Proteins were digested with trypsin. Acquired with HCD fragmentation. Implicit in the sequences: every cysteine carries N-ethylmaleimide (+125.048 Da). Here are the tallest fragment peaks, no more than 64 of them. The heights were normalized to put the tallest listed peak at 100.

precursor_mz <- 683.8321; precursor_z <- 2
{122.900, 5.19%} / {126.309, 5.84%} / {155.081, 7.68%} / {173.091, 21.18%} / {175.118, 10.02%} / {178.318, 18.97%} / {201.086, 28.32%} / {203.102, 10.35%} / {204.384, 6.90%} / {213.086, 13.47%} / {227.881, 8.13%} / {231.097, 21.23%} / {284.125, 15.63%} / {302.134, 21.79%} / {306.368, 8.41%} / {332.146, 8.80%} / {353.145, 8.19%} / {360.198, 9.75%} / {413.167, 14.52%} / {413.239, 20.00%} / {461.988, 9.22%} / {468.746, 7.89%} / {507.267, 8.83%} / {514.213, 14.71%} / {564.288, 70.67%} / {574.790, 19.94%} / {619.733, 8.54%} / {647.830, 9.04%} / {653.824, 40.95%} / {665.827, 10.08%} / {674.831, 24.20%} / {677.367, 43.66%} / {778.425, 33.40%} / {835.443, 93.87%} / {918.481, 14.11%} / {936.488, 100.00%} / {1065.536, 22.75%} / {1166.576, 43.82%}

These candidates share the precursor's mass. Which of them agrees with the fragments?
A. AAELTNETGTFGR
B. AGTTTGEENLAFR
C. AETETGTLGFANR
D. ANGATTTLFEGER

AETETGTLGFANR, option C.

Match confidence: 99%
Ions assigned: 173.091 [a2], 175.118 [y1], 201.086 [b2], 203.102 [internal ET-28], 213.086 [internal ET-18], 231.097 [internal ET], 284.125 [b3-18], 302.134 [b3], 332.146 [internal TET], 360.198 [y3], 413.167 [b4-18], 468.746 [y9(2+)], 507.267 [y4], 514.213 [b5-18], 564.288 [y5], 574.790 [y11-18(2+)], 674.831 [prec-18(2+)], 677.367 [y6], 778.425 [y7], 835.443 [y8], 918.481 [y9-18], 936.488 [y9], 1065.536 [y10], 1166.576 [y11]